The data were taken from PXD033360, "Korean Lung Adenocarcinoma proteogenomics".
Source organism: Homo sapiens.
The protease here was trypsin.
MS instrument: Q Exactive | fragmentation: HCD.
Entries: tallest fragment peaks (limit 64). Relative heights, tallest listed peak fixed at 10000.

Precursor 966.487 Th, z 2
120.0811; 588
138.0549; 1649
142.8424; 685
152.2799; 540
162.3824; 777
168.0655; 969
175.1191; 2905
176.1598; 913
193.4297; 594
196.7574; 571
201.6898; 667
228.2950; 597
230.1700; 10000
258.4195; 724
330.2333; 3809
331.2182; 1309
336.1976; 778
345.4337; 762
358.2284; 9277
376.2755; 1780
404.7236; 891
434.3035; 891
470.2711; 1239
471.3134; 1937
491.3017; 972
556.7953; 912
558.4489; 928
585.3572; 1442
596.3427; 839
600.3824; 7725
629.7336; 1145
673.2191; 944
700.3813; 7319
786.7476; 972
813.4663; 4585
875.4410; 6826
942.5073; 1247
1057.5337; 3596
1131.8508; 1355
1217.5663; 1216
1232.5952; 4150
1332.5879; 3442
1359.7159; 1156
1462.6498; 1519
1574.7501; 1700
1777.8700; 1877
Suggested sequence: (tmt)-QLNDIEDC(cam)DLNVVR [almost certain, 99%]
Chemical formula: C77[13C]4H135N22[15N]O29S | Calculated mass: 1930.9621 Da | Matched intensity: 72% | Cleavages seen: 10 of 13 | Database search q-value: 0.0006 | From protein: Proto-oncogene c-Rel (REL, Q04864) | Location: 136-149 | Order taken from the database: L10-V13
Ion assignments:
230.1700,intact tag
358.2284,b(1)
600.3824,y(5)
700.3813,b(4)
875.4410,y(7)
813.4663,b(5)
1232.5952,y(10)
330.2333,a(1)
1057.5337,b(7)
1332.5879,b(9)
175.1191,y(1)
471.3134,b(2)
1574.7501,y(13)
585.3572,b(3)
942.5073,b(6)
470.2711,y(4)-NH3
1217.5663,b(8)